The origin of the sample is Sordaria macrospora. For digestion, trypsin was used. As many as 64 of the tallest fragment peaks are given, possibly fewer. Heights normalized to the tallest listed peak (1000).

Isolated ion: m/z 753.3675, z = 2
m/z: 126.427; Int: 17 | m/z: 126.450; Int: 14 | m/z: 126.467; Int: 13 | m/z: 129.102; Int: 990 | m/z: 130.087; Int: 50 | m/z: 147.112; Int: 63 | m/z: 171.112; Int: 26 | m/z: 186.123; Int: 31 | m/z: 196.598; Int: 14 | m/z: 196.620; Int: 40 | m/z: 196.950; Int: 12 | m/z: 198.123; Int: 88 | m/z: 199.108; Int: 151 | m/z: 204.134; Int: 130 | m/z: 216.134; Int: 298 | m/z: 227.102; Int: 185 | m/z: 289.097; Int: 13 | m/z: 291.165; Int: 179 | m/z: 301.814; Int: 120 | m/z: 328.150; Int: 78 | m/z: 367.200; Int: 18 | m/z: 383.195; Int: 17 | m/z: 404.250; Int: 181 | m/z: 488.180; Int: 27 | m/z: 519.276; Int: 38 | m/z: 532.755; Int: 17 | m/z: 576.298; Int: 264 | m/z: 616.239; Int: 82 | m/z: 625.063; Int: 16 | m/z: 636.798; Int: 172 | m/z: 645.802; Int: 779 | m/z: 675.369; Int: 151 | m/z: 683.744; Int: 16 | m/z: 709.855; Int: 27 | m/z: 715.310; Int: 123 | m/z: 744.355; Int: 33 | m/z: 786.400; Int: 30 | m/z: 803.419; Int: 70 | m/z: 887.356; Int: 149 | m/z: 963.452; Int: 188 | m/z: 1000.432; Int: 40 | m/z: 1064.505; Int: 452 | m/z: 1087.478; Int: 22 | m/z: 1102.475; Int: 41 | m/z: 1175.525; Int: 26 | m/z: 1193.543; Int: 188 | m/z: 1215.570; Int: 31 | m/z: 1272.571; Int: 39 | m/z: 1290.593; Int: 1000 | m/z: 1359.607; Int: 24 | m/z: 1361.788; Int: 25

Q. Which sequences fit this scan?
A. SKPETC(+57.02)QVGDLSGK, almost certain, 99%

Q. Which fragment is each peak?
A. y12 = 1290.593, y1-H2O = 129.102, y12^2+ = 645.802, y10 = 1064.505, b2 = 216.134, y6 = 576.298, y9 = 963.452, y11 = 1193.543, int(PE) = 227.102, y4 = 404.250, y3 = 291.165, y12-H2O^2+ = 636.798, b2-NH3 = 199.108, y7 = 675.369, y2 = 204.134, int(PETC(+57.02)QV) = 715.310, b2-H2O = 198.123, int(PETC(+57.02)Q) = 616.239, int(PET) = 328.150, y8 = 803.419, y1 = 147.112, y1-NH3 = 130.087, b10 = 1102.475, y12-H2O = 1272.571, y5 = 519.276, prec-H2O^2+ = 744.355, b11 = 1215.570, y2-H2O = 186.123, y8-NH3 = 786.400, int(PETC(+57.02)) = 488.180, y13^2+ = 709.855, y11-H2O = 1175.525, b13 = 1359.607, y10^2+ = 532.755, int(C(+57.02)Q) = 289.097